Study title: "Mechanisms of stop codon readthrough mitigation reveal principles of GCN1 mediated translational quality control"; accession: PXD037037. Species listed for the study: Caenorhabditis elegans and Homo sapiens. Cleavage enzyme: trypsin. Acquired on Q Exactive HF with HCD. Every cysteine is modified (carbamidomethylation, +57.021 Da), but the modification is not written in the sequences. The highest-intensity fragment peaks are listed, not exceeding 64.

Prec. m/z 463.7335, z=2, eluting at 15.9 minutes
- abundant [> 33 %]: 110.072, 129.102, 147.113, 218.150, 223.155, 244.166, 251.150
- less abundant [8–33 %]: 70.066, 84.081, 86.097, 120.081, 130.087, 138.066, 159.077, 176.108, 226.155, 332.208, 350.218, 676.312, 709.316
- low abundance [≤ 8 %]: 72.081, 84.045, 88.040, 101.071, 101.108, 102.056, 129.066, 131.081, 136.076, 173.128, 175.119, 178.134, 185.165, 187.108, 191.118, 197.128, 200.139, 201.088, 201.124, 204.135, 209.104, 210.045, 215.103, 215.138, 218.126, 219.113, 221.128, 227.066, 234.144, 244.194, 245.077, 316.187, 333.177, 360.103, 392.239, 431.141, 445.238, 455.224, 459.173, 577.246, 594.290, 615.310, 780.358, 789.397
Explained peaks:
| m/z | ion |
|---|---|
| 72.081 | V immonium |
| 84.045 | E-H2O immonium |
| 84.081 | K-NH3 immonium |
| 86.097 | L/I immonium |
| 88.040 | D immonium |
| 101.108 | K immonium |
| 102.056 | E immonium |
| 110.072 | H immonium |
| 129.102 | y1-H2O |
| 130.087 | y1-NH3 |
| 147.113 | y1 |
| 187.108 | int. VD-CO |
| 200.139 | y2-H2O |
| 201.124 | y2-NH3 |
| 215.103 | int. VD |
| 218.150 | y2 |
| 223.155 | a2 |
| 227.066 | int. DE-H2O |
| 245.077 | int. DE |
| 251.150 | b2 |
| 332.208 | b3-H2O |
| 333.177 | y3 |
| 350.218 | b3 |
| 360.103 | int. DED |
| 431.141 | int. DEDA |
| 455.224 | parent-NH3^2+ |
| 459.173 | int. VDED |
| 577.246 | y5 |
| 594.290 | b5 |
| 676.312 | y6 |
| 709.316 | b6 |
| 780.358 | b7 |
| 789.397 | y7 |
Top hit: HLVDEDAK
Confidence in the match: confident
Modifications: none; Calculated monoisotopic mass: 925.4505 Da; Bond coverage: 6 of 7; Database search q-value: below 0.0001